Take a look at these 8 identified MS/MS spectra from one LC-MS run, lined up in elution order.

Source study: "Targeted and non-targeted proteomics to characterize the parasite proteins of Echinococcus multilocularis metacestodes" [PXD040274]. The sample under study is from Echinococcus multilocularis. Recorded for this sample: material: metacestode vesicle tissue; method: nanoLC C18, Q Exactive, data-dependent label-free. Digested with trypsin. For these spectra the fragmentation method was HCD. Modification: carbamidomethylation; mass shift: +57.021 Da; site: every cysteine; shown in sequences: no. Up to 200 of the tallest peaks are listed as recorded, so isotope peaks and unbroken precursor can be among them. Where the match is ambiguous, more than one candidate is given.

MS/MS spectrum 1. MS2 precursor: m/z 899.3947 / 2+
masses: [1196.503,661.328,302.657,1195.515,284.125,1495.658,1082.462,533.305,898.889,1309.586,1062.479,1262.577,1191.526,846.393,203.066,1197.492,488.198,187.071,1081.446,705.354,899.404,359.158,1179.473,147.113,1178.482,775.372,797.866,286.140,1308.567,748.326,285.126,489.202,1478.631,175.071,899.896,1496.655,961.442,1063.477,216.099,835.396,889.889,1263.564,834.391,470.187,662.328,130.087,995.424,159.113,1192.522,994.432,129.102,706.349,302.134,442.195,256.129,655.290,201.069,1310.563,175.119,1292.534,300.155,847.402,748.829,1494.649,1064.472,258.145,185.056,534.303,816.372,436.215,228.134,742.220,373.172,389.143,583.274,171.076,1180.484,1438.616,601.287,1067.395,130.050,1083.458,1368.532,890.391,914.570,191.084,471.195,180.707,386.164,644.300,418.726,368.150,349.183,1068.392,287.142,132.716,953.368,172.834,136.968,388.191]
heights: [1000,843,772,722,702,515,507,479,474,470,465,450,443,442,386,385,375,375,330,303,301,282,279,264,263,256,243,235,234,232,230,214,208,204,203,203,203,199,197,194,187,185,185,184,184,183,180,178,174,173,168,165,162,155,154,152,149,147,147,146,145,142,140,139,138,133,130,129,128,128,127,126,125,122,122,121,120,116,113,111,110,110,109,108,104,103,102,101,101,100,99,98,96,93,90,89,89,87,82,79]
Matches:
#1 DSVGEINSCEGDRTEK via the M+2 peak [fairly confident]
#2 DSVGEIN(deam)SCEGDRTEK via the M+1 peak [doubtful]
The extra dalton could be deamidation or an isotope peak.
Formula: C69H114N22O32S | Cleavages seen: 11 of 15
Peaks accounted for (top candidate):
147.113	y1
533.305	y4
705.354	y6
834.391	y7
994.432	y8
1081.446	y9
1195.515	y10
1308.567	y11
1494.649	y13
203.066	b2
302.134	b3
359.158	b4
488.198	b5
601.287	b6
129.102	y1-H2O
130.087	y1-NH3
258.145	y2-H2O
816.372	y7-H2O
1178.482	y10-NH3
185.056	b2-H2O
284.125	b3-H2O
470.187	b5-H2O
583.274	b6-H2O
175.071	a2
889.889	p-NH3++
286.140	int(VGE)
300.155	int(GEI)
373.172	int(SVGE)
285.126	b3-H2O isotope
287.142	int(VGE) isotope
471.195	b5-H2O isotope
489.202	b5 isotope
835.396	y7 isotope
890.391	p-NH3++ isotope
1495.658	y13 isotope
1496.655	y13 2nd isotope

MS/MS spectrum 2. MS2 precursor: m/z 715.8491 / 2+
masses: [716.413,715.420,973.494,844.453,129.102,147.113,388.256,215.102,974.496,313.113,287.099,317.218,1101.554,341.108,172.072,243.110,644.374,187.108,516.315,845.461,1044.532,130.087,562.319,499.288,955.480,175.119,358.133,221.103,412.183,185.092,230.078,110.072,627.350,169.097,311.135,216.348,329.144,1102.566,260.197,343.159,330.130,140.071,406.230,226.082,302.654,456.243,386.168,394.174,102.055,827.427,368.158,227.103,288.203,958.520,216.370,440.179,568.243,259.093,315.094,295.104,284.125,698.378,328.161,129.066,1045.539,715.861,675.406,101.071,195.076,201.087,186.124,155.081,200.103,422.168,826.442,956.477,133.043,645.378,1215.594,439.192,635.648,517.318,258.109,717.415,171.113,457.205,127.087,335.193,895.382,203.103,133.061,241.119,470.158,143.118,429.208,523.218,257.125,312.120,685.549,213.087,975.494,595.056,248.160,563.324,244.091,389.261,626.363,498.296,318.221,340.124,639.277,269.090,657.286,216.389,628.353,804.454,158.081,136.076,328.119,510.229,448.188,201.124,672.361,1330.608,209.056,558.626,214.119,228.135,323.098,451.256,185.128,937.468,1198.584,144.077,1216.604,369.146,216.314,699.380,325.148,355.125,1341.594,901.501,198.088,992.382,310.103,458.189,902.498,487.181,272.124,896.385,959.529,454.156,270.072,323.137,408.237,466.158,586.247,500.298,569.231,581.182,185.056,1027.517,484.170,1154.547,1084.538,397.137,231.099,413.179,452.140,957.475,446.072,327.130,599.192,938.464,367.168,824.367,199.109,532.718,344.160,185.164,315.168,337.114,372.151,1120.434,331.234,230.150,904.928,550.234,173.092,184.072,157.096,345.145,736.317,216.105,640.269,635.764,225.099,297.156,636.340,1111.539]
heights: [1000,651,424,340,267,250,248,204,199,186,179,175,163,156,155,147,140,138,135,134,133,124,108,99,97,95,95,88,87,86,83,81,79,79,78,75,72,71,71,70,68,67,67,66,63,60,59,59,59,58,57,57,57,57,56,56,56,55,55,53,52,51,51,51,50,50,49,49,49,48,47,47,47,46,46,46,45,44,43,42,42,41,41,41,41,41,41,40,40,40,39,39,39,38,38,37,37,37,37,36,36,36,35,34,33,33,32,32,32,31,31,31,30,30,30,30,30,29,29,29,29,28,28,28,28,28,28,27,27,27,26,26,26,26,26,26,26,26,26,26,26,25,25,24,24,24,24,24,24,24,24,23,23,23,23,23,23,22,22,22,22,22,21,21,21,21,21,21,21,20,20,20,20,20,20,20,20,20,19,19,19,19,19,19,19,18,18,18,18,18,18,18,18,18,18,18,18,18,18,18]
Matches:
#1 VDNGAEEAQQAGLK via the M+1 peak [confident]
Formula: C58H96N18O24 | Cleavages seen: 11 of 13
Peaks accounted for:
147.113	y1
260.197	y2
317.218	y3
388.256	y4
516.315	y5
644.374	y6
844.453	y8
973.494	y9
1044.532	y10
1101.554	y11
1215.594	y12
215.102	b2
329.144	b3
386.168	b4
457.205	b5
586.247	b6
129.102	y1-H2O
130.087	y1-NH3
499.288	y5-NH3
627.350	y6-NH3
698.378	y7-NH3
826.442	y8-H2O
827.427	y8-NH3
955.480	y9-H2O
311.135	b3-H2O
312.120	b3-NH3
368.158	b4-H2O
439.192	b5-H2O
440.179	b5-NH3
187.108	a2
429.208	a5
129.066	int(GA)
143.118	int(GL-CO)
144.077	int(NG-CO)
171.113	int(GL)
172.072	int(NG)
173.092	int(AE-CO)
200.103	int(AQ)
201.087	int(AE)
230.078	int(DN)
231.099	int(EE-CO)
243.110	int(NGA)
257.125	int(QQ)
258.109	int(GAE)
259.093	int(EE)
287.099	int(DNG)
328.161	int(AQQ)
330.130	int(AEE)
358.133	int(DNGA)
372.151	int(NGAE)
458.189	int(EEAQ)
101.071	imm. Q
102.055	imm. E
216.105	b2 isotope
318.221	y3 isotope
389.261	y4 isotope
517.318	y5 isotope
628.353	y6-NH3 isotope
645.378	y6 isotope
699.380	y7-NH3 isotope
845.461	y8 isotope
956.477	y9-H2O isotope
957.475	y9-H2O 2nd isotope
974.496	y9 isotope
975.494	y9 2nd isotope
1045.539	y10 isotope
1102.566	y11 isotope
1216.604	y12 isotope

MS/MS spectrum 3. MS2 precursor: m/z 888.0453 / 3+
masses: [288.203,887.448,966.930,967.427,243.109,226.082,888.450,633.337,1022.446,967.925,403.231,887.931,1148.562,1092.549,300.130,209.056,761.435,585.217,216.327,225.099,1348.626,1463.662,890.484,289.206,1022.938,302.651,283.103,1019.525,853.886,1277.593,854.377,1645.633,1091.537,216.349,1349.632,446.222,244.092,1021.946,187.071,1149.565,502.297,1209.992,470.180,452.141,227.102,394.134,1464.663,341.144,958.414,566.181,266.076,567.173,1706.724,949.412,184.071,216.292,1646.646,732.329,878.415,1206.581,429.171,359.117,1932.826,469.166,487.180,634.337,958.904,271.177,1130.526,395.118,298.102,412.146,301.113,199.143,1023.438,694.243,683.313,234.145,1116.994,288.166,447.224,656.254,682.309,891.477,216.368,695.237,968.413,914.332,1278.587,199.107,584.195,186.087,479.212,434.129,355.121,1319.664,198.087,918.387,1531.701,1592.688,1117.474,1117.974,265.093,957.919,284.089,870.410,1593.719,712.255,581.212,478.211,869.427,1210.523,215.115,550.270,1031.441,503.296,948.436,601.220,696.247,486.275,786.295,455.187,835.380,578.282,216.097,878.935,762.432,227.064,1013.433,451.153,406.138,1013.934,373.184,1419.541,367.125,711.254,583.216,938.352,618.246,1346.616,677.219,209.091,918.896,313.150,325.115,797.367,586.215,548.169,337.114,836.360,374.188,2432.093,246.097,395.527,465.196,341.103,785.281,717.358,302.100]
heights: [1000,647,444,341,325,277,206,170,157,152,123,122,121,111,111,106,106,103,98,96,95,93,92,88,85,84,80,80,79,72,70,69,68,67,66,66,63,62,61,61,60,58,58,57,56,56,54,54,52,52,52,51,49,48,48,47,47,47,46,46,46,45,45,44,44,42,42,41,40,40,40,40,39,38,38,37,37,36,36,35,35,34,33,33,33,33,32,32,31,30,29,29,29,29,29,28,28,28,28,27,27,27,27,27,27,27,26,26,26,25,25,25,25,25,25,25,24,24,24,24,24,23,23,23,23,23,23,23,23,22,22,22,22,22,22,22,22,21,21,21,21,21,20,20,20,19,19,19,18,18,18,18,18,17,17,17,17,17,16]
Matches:
#1 NQGEGDQPENEDAEEEEKMVDLR via the M+1 peak [fairly confident]
Formula: C105H165N31O48S | Cleavages seen: 19 of 22
Peaks accounted for:
288.203	y2
403.231	y3
502.297	y4
633.337	y5
761.435	y6
890.484	y7
1019.525	y8
1148.562	y9
1277.593	y10
1348.626	y11
1463.662	y12
732.329	y12++
1592.688	y13
1706.724	y14
853.886	y14++
918.387	y15++
1932.826	y16
966.930	y16++
1116.994	y19++
1209.992	y21++
243.109	b2
300.130	b3
429.171	b4
601.220	b6
271.177	y2-NH3
1130.526	y9-H2O
957.919	y16-H2O++
958.414	y16-NH3++
1021.946	y17-H2O++
1022.446	y17-NH3++
225.099	b2-H2O
226.082	b2-NH3
283.103	b3-NH3
412.146	b4-NH3
469.166	b5-NH3
583.216	b6-H2O
584.195	b6-NH3
711.254	b7-H2O
712.255	b7-NH3
938.352	b9-NH3
215.115	a2
186.087	int(QG)
187.071	int(GE)
199.107	int(PE-CO)
209.091	int(PE-H2O)
216.097	int(DQ-CO)
227.102	int(PE)
244.092	int(DQ)
284.089	int(EGD-H2O)
301.113	int(GDQ)
302.100	int(EGD)
341.144	int(DQP)
359.117	int(NED)
585.217	int(PENED)
656.254	int(PENEDA)
289.206	y2 isotope
503.296	y4 isotope
586.215	int(PENED) isotope
634.337	y5 isotope
762.432	y6 isotope
918.896	y15++ isotope
967.427	y16++ isotope
967.925	y16++ 2nd isotope
1149.565	y9 isotope
1278.587	y10 isotope
1349.632	y11 isotope
1464.663	y12 isotope

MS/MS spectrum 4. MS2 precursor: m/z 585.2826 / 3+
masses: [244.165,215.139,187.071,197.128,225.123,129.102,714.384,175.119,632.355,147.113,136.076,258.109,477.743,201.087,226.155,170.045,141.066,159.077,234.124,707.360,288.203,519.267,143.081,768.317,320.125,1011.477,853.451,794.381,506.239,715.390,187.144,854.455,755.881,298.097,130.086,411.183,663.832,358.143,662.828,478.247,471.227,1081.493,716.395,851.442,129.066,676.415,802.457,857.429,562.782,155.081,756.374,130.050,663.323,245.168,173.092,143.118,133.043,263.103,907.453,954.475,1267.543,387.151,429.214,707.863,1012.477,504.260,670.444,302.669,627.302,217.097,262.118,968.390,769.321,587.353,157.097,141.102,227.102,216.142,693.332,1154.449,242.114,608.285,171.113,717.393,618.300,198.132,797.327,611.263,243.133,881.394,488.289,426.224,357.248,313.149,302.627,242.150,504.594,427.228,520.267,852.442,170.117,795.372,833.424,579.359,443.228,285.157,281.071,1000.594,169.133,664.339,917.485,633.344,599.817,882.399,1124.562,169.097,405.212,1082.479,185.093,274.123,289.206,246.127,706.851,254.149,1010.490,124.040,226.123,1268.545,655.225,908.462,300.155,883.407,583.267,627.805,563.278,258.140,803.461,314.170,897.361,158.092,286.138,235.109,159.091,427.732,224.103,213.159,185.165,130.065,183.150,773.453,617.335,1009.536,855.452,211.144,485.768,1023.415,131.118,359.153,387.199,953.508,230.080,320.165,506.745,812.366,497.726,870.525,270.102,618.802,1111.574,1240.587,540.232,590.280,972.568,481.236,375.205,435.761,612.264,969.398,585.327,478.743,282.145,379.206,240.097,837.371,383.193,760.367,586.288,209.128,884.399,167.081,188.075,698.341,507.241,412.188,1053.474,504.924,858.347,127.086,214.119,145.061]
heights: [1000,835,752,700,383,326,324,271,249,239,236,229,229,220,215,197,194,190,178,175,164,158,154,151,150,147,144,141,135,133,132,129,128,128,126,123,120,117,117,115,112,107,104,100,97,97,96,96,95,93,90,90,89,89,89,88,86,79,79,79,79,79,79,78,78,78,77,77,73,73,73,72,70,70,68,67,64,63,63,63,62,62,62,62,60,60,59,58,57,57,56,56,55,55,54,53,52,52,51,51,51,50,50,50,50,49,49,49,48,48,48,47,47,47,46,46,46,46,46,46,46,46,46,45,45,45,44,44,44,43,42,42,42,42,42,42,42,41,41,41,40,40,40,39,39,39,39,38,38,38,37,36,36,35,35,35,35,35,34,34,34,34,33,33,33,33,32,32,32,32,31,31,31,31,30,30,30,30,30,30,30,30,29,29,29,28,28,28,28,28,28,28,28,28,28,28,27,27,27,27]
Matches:
#1 ELGEAEICHPEMLPK via the M+1 peak [confident]
Formula: C75H121N19O25S2 | Cleavages seen: 13 of 14
Peaks accounted for:
147.113	y1
244.165	y2
357.248	y3
488.289	y4
617.335	y5
714.384	y6
851.442	y7
426.224	y7++
1011.477	y8
506.239	y8++
1124.562	y9
562.782	y9++
627.302	y10++
662.828	y11++
243.133	b2
300.155	b3
129.102	y1-H2O
130.086	y1-NH3
226.155	y2-H2O
833.424	y7-H2O
497.726	y8-NH3++
618.300	y10-H2O++
225.123	b2-H2O
282.145	b3-H2O
411.183	b4-H2O
611.263	b6-H2O
215.139	a2
240.097	int(GEA-H2O)
258.109	int(GEA)
314.170	int(AEI)
358.143	int(PEM)
387.151	int(GEAE)
471.227	int(PEML)
133.043	imm. C(cam)
216.142	a2 isotope
245.168	y2 isotope
412.188	b4-H2O isotope
506.745	y8++ isotope
612.264	b6-H2O isotope
618.802	y10-H2O++ isotope
627.805	y10++ isotope
715.390	y6 isotope
716.395	y6 2nd isotope
717.393	y6 3rd isotope
852.442	y7 isotope
1012.477	y8 isotope

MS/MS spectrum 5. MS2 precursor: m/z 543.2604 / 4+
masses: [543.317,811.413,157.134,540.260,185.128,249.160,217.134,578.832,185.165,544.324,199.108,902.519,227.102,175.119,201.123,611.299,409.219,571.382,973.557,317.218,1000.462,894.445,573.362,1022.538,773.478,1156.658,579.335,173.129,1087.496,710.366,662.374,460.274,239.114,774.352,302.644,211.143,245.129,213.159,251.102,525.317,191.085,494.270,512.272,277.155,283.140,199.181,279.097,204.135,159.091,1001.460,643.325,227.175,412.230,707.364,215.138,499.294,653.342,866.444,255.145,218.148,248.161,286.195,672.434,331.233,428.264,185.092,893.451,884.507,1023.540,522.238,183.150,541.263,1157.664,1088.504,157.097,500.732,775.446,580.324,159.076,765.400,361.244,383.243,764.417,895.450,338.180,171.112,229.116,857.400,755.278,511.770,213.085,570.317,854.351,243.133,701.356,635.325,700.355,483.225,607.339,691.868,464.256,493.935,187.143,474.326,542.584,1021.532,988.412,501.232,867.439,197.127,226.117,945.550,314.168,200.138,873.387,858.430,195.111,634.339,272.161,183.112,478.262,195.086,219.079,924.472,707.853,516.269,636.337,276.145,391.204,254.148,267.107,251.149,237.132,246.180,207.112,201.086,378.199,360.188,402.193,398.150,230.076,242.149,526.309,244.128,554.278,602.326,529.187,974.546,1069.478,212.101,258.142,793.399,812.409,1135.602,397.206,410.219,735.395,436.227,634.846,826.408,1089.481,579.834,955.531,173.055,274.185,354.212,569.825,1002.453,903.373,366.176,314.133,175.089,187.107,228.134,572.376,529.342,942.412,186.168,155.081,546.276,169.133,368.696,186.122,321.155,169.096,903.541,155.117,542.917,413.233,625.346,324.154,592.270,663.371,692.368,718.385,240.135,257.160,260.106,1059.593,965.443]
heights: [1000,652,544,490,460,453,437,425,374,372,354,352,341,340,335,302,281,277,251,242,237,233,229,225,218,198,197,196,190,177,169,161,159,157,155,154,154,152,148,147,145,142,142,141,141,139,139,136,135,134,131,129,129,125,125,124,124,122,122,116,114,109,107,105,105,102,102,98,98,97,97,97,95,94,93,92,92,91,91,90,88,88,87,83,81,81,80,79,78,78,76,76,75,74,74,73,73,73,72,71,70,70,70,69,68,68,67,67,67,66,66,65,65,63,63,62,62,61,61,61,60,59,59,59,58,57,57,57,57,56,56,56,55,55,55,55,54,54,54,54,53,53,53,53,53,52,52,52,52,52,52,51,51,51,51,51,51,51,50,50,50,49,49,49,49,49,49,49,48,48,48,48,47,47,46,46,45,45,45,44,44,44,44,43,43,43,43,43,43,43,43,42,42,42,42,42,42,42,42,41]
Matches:
#1 HTVAMLTGDGVSPEMMEHVK via the M+1 peak [confident]
Formula: C91H149N25O30S3 | Cleavages seen: 12 of 19
Peaks accounted for:
246.180	y2
383.243	y3
643.325	y5
774.352	y6
1000.462	y8
500.732	y8++
1087.496	y9
239.114	b2
338.180	b3
409.219	b4
540.260	b5
653.342	b6
811.413	b8
494.270	y4-H2O
1069.478	y9-H2O
391.204	b4-H2O
635.325	b6-H2O
368.696	b7-H2O++
793.399	b8-H2O
397.206	b8-H2O++
965.443	b10-H2O
483.225	b10-H2O++
625.346	a6
410.219	b4 isotope
501.232	y8++ isotope
541.263	b5 isotope
812.409	b8 isotope
1001.460	y8 isotope
1088.504	y9 isotope

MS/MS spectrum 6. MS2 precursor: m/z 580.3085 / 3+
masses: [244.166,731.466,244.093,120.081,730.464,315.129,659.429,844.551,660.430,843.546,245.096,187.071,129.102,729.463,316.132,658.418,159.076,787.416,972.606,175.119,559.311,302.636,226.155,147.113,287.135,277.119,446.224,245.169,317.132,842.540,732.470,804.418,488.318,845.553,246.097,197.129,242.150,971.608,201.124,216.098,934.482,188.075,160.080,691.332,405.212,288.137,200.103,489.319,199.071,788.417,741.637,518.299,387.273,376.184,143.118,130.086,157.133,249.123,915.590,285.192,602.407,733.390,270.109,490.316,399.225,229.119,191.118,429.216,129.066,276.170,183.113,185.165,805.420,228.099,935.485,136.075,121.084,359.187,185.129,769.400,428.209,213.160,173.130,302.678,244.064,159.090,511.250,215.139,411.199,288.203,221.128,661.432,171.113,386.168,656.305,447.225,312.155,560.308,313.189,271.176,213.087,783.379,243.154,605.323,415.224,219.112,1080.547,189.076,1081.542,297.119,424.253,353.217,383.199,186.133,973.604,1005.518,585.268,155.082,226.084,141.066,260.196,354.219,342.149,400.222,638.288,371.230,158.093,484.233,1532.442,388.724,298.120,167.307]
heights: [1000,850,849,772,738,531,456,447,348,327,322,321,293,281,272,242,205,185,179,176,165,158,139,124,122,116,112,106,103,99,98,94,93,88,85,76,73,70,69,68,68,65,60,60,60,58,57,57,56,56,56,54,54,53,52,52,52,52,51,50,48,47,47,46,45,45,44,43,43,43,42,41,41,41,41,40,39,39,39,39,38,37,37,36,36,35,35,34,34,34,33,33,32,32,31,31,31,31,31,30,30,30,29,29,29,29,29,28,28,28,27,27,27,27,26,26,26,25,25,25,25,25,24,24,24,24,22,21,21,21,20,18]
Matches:
#1 FKEISQAFEVLSDPK via the M+1 peak [confident]
Formula: C80H124N18O25 | Cleavages seen: 13 of 14
Peaks accounted for:
147.113	y1
244.166	y2
359.187	y3
446.224	y4
559.311	y5
787.416	y7
934.482	y8
1005.518	y9
276.170	b2
405.212	b3
518.299	b4
605.323	b5
733.390	b6
804.418	b7
1080.547	b9
129.102	y1-H2O
130.086	y1-NH3
226.155	y2-H2O
428.209	y4-H2O
769.400	y7-H2O
287.135	int(SQA)
353.217	int(KEI-H2O)
371.230	int(KEI)
376.184	int(FEV)
447.225	int(AFEV)
120.081	imm. F
121.084	imm. F isotope
245.169	y2 isotope
788.417	y7 isotope
805.420	b7 isotope
935.485	y8 isotope
1081.542	b9 isotope

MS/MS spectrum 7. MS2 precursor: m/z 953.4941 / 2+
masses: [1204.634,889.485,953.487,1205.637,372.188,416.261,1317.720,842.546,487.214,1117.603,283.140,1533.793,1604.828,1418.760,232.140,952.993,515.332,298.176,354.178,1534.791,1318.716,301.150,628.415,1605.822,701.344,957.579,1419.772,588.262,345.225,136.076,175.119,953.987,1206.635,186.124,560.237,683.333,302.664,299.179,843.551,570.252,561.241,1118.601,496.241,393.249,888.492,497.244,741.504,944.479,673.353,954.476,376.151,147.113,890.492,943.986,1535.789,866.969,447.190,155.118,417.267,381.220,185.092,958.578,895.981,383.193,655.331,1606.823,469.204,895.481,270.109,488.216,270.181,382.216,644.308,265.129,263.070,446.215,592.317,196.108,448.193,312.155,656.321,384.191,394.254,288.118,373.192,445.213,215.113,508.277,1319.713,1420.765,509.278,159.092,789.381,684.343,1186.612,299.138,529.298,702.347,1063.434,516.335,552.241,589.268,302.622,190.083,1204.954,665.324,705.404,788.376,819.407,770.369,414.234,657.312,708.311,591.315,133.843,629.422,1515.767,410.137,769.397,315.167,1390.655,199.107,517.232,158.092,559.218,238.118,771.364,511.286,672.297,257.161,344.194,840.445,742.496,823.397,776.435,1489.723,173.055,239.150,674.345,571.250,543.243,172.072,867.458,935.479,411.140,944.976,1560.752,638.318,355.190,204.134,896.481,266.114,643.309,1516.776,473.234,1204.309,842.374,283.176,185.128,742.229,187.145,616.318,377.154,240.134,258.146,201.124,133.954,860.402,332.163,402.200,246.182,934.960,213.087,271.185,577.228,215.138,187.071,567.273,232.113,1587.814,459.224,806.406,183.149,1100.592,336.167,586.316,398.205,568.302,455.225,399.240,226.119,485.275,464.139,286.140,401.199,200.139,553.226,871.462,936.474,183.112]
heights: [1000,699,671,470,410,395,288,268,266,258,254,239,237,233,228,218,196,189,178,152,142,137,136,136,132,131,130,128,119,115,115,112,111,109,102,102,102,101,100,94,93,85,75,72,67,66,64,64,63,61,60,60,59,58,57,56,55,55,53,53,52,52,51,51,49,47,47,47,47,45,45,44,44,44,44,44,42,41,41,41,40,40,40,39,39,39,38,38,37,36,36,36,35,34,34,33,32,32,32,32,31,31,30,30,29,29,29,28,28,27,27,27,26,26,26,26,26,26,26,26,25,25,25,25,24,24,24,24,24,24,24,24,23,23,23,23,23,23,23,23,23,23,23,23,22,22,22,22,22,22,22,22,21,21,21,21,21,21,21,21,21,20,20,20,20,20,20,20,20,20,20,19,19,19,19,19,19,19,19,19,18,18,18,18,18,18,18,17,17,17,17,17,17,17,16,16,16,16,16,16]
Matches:
#1 DGKADTISCDTLLVAIGR via the M+1 peak [confident]
Formula: C79H137N23O29S | Cleavages seen: 17 of 17
Peaks accounted for:
175.119	y1
232.140	y2
345.225	y3
416.261	y4
515.332	y5
628.415	y6
741.504	y7
842.546	y8
957.579	y9
1117.603	y10
1204.634	y11
1317.720	y12
1418.760	y13
1533.793	y14
1604.828	y15
866.969	y16++
895.481	y17++
173.055	b2
301.150	b3
372.188	b4
487.214	b5
588.262	b6
701.344	b7
788.376	b8
1063.434	b10
1390.655	b13
1489.723	b14
1560.752	b15
158.092	y1-NH3
215.113	y2-NH3
1587.814	y15-NH3
283.140	b3-H2O
354.178	b4-H2O
469.204	b5-H2O
570.252	b6-H2O
683.333	b7-H2O
770.369	b8-H2O
344.194	a4
673.353	a7
943.986	p-H2O++
952.993	p++
183.112	int(IS-H2O)
185.128	int(AI)
186.124	int(GK)
187.071	int(AD)
187.145	int(TI-CO)
200.139	int(KA)
201.124	int(IS)
215.138	int(TI)
257.161	int(GKA)
270.109	int(ADT-H2O)
288.118	int(ADT)
315.167	int(KAD)
373.192	b4 isotope
417.267	y4 isotope
488.216	b5 isotope
516.335	y5 isotope
571.250	b6-H2O isotope
589.268	b6 isotope
629.422	y6 isotope
684.343	b7-H2O isotope
702.347	b7 isotope
789.381	b8 isotope
843.551	y8 isotope
895.981	y17++ isotope
896.481	y17++ 2nd isotope
953.487	p++ isotope
953.987	p++ 2nd isotope
958.578	y9 isotope
1118.601	y10 isotope
1205.637	y11 isotope
1206.635	y11 2nd isotope
1318.716	y12 isotope
1319.713	y12 2nd isotope
1419.772	y13 isotope
1420.765	y13 2nd isotope
1534.791	y14 isotope
1535.789	y14 2nd isotope
1605.822	y15 isotope
1606.823	y15 2nd isotope

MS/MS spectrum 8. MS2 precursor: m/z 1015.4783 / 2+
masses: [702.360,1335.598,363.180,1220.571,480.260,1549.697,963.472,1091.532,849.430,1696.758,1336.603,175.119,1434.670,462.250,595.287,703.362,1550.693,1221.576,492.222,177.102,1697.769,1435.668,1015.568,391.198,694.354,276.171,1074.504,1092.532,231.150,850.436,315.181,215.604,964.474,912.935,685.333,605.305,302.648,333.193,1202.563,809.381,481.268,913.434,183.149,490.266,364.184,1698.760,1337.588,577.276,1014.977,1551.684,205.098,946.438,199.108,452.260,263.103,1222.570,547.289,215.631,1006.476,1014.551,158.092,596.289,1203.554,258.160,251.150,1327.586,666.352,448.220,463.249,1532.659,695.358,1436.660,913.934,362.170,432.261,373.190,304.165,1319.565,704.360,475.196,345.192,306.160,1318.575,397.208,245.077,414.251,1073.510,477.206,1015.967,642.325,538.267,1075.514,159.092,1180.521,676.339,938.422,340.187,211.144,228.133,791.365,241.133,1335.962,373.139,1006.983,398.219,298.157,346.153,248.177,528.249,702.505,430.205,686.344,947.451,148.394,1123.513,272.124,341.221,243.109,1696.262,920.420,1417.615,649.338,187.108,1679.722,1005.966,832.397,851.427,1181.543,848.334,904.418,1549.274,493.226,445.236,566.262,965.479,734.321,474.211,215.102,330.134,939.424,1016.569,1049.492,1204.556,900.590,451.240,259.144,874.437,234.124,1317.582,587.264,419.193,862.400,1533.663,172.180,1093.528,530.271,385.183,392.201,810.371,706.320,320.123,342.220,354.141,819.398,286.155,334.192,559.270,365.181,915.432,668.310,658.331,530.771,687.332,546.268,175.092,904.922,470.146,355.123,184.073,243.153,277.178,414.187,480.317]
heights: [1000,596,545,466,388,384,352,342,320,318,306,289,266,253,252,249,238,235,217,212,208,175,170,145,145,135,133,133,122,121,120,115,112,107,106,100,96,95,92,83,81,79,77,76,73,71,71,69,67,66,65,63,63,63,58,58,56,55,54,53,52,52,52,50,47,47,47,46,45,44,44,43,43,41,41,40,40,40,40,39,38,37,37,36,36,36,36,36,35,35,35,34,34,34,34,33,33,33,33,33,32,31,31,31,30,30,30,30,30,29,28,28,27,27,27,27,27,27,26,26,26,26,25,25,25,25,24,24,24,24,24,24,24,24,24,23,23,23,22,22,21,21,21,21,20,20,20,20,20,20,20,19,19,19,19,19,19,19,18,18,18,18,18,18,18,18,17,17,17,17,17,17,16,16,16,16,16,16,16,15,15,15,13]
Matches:
#1 GFKFDVDEQNFPIEGMR via the M+1 peak [confident]
Formula: C91H133N23O28S | Cleavages seen: 15 of 16
Peaks accounted for:
175.119	y1
306.160	y2
363.180	y3
492.222	y4
605.305	y5
702.360	y6
849.430	y7
963.472	y8
1091.532	y9
546.268	y9++
1220.571	y10
1335.598	y11
668.310	y11++
1434.670	y12
1549.697	y13
1696.758	y14
912.935	y15++
205.098	b2
333.193	b3
480.260	b4
595.287	b5
694.354	b6
809.381	b7
938.422	b8
1180.521	b10
1327.586	b11
862.400	b15++
158.092	y1-NH3
346.153	y3-NH3
474.211	y4-H2O
475.196	y4-NH3
685.333	y6-NH3
832.397	y7-NH3
946.438	y8-NH3
1073.510	y9-H2O
1074.504	y9-NH3
1202.563	y10-H2O
1317.582	y11-H2O
1318.575	y11-NH3
1532.659	y13-NH3
1679.722	y14-NH3
904.418	y15-NH3++
315.181	b3-H2O
462.250	b4-H2O
577.276	b5-H2O
676.339	b6-H2O
791.365	b7-H2O
920.420	b8-H2O
177.102	a2
1005.966	p-H2O++
1006.476	p-NH3++
1014.977	p++
183.149	int(PI-CO)
187.108	int(DV-CO)
211.144	int(PI)
215.102	int(DV)
243.109	int(QN)
245.077	int(DE)
248.177	int(FK-CO)
263.103	int(FD)
276.171	int(FK)
340.187	int(PIE)
362.170	int(FDV)
391.198	int(KFD)
397.208	int(PIEG)
490.266	int(KFDV)
528.249	int(PIEGM)
538.267	int(FKFD)
364.184	y3 isotope
392.201	int(KFD) isotope
463.249	b4-H2O isotope
481.268	b4 isotope
493.226	y4 isotope
596.289	b5 isotope
695.358	b6 isotope
703.362	y6 isotope
704.360	y6 2nd isotope
850.436	y7 isotope
904.922	y15-NH3++ isotope
913.434	y15++ isotope
913.934	y15++ 2nd isotope
939.424	b8 isotope
964.474	y8 isotope
965.479	y8 2nd isotope
1006.983	p-NH3++ isotope
1075.514	y9-NH3 isotope
1092.532	y9 isotope
1093.528	y9 2nd isotope
1221.576	y10 isotope
1222.570	y10 2nd isotope
1336.603	y11 isotope
1435.668	y12 isotope
1436.660	y12 2nd isotope
1533.663	y13-NH3 isotope
1550.693	y13 isotope
1551.684	y13 2nd isotope
1697.769	y14 isotope
1698.760	y14 2nd isotope